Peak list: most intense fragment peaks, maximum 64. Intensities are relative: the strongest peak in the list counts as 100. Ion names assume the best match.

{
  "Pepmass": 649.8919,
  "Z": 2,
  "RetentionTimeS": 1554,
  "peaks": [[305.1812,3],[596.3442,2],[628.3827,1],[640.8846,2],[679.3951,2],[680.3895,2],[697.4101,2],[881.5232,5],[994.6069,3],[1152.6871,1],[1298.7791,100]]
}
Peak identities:
* 305.18 = y3
* 596.34 = b6
* 640.88 = p-H2O(2+)
* 679.40 = b7-H2O
* 697.41 = b7
* 881.52 = b9
* 994.61 = b10
* 1152.69 = b12
* 1298.78 = p
Best candidate: RIAPSATIAISAK
Confidence in the match: 0.90
Monoisotopic mass: 1297.7718 Da
Bonds covered: 5 of 12
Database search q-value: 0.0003
Protein match: Aminotransferase (CCNA_01603, A0A0H3C8I0)
Taxon: Caulobacter vibrioides
Precursor neutral mass: 1297.769 Da
Order taken from the database: R1-A6, I8-A9, S11-A12

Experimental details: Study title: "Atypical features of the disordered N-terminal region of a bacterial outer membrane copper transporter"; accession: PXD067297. Sample origin: Caulobacter vibrioides NA1000. Enzyme used for proteolysis: trypsin. For these measurements the instrument was timsTOF Pro.